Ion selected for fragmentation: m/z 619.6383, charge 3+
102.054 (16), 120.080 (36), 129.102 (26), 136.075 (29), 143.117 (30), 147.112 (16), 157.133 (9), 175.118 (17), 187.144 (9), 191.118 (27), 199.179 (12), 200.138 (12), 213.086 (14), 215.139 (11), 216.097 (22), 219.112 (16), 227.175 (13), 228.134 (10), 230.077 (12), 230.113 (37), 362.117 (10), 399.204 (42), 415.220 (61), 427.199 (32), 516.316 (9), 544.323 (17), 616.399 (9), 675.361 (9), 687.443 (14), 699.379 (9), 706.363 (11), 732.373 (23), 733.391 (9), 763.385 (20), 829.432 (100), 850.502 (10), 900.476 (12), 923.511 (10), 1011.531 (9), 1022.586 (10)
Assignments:
y1	175.118
y5	544.323
y6	675.361
y7	732.373
y8	829.432
y8²⁺	415.220
y9	900.476
b4	427.199
y16-H2O²⁺	763.385
a4	399.204
int. GGD	230.077
Potential peptides:
#1 C(+39.99)IGILTSGGDAPGMNAAIR, 0.35

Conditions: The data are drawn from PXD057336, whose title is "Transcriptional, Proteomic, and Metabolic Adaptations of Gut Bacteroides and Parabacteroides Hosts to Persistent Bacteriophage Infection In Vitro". Digested with trypsin. Data were collected with HCD fragmentation on Orbitrap Exploris 480.